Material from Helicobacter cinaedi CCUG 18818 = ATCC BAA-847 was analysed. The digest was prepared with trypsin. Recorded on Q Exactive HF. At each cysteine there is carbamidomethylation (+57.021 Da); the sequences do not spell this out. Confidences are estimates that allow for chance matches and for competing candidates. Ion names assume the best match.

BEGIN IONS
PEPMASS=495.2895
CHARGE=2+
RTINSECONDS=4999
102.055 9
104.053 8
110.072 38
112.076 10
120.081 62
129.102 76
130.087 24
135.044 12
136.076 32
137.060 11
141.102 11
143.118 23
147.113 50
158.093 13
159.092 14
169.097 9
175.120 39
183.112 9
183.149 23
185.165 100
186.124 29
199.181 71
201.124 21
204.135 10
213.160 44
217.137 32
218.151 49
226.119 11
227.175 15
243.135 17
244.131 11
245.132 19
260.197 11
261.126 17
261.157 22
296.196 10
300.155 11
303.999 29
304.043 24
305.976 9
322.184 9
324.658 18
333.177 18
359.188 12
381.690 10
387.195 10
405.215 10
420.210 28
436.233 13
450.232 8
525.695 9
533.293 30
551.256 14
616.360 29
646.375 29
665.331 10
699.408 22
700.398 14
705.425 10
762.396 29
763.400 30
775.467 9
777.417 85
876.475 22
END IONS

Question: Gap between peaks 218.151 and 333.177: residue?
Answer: The gap is 115.026, which matches aspartate (D), residue mass 115.027.

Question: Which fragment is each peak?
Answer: 185.165 is a2 | 777.417 is y7 | 129.102 is y1-H2O | 147.113 is y1 | 218.151 is y2 | 213.160 is b2 | 533.293 is y5 | 646.375 is y6 | 420.210 is y4 | 130.087 is y1-NH3 | 201.124 is y2-NH3 | 333.177 is y3 | 104.053 is imm M

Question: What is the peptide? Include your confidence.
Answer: LVMLLSDAK, firm

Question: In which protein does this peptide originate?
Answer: Lysine--tRNA ligase (lysS, A0AAI8MIZ1), residues 477 to 485.

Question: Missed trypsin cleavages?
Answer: No missed cleavages.

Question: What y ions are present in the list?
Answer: y1, y2, y3, y4, y5, y6 and y7.

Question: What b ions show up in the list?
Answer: b2.